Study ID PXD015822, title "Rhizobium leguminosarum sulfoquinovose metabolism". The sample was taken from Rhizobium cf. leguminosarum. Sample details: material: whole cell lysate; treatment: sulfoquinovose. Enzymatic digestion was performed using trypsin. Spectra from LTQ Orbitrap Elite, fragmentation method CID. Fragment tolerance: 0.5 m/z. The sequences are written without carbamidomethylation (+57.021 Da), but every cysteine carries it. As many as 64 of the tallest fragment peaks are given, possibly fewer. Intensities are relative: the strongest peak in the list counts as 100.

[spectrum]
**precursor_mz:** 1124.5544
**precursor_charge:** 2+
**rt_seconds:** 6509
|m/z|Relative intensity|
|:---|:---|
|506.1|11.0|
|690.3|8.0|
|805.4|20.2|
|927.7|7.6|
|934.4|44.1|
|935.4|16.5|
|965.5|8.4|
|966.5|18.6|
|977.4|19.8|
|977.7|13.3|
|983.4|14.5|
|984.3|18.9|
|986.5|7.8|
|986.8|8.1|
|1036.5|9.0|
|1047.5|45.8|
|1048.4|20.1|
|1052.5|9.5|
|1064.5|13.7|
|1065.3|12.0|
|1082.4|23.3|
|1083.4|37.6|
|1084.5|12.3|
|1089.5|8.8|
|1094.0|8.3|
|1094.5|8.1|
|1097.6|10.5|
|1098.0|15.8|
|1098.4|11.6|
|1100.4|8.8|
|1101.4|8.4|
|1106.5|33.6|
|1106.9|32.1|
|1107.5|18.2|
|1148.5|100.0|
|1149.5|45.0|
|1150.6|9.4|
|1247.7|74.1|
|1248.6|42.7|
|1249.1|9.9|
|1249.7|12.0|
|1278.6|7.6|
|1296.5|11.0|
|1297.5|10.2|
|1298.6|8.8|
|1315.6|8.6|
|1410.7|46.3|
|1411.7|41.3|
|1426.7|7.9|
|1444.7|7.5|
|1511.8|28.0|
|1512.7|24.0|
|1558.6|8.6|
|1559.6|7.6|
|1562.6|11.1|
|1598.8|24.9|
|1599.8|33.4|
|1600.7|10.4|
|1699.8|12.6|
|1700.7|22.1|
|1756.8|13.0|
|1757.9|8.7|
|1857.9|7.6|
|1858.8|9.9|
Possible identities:
  LYNTGTSTYVTLEDLAEMVK (confidence 0.99)
Mods: none
Molecular formula: C99H158N22O35S
Monoisotopic mass: 2247.0981 Da
Precursor error: -1.7 ppm
Intensity explained: 65%
Bonds covered: 13 of 19
Neutral mass: 2247.094 Da
Order not fixed by the main ion series: L1-Y2, L15-K20
Peak annotations:
690.3: y6
805.4: y7
934.4: y8
935.4: y8 iso1
983.4: b9-H2O
984.3: b9-NH3
986.5: y18^2
1047.5: y9
1048.4: y9 iso1
1082.4: b10-H2O
1083.4: b10-NH3
1084.5: b10-NH3 iso1
1100.4: b10
1148.5: y10
1149.5: y10 iso1
1247.7: y11
1248.6: y11 iso1
1296.5: b12-H2O
1297.5: b12-H2O iso1
1410.7: y12
1411.7: y12 iso1
1426.7: b13-NH3
1511.8: y13
1512.7: y13 iso1
1558.6: b14
1559.6: b14 iso1
1598.8: y14
1699.8: y15
1756.8: y16
1757.9: y16 iso1
1857.9: y17
1858.8: y17 iso1